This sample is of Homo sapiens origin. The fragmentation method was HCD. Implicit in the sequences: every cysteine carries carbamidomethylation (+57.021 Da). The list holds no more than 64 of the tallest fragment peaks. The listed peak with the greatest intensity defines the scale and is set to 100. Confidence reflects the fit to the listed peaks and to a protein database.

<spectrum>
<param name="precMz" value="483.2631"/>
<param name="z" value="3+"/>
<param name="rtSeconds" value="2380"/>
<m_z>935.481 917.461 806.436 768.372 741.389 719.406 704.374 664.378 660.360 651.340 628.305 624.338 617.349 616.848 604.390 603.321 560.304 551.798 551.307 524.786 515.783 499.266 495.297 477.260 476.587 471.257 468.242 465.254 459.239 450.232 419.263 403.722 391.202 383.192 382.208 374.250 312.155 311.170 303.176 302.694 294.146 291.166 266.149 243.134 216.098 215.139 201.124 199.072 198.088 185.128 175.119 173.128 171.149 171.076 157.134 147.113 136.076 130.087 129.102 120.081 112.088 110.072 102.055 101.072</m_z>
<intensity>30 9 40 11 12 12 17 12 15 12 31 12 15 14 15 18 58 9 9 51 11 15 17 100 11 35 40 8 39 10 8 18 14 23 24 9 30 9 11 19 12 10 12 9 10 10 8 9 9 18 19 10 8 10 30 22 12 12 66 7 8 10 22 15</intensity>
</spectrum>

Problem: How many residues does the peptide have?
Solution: Peptide length = 14 residues.

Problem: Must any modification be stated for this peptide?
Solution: No, nothing to report.

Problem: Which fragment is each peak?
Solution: [(147.113, "y1 +K"), (291.166, "y3 +GS"), (419.263, "y4 +K"), (302.694, "y6(2+) +GK"), (719.406, "y7 +D"), (806.436, "y8 +S"), (403.722, "y8(2+)"), (935.481, "y9 +E"), (468.242, "y9(2+)"), (524.786, "y10(2+) +I"), (560.304, "y11(2+) +A"), (616.848, "y12(2+) +L"), (660.360, "y13(2+) +S"), (216.098, "b2 +QS"), (651.340, "b13(2+)"), (129.102, "y1-18"), (130.087, "y1-17"), (459.239, "y9-18(2+)"), (515.783, "y10-18(2+)"), (198.088, "b2-18"), (199.072, "b2-17"), (311.170, "b3-18"), (312.155, "b3-17"), (382.208, "b4-18"), (383.192, "b4-17"), (495.297, "b5-18"), (624.338, "b6-18"), (101.072, "a1"), (477.260, "precursor-18(3+)"), (157.134, "internal LA-28"), (173.128, "internal SL-28"), (185.128, "internal LA"), (201.124, "internal SL"), (215.139, "internal IE-28"), (243.134, "internal IE"), (102.055, "imm(E)"), (617.349, "y12(2+) isotope")]

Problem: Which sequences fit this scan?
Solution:
1) QSLAIESDGKKGSK - confident, 99%

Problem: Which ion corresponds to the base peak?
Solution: You are looking at precursor-18(3+) at m/z 477.260, which corresponds to the whole peptide after loss of water.

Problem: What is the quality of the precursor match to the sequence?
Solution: Expected m/z 483.2632; deviation -0.2 ppm.

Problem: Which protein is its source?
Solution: Phosphatidylcholine transfer protein (PCTP, Q9UKL6), residues 157 to 170.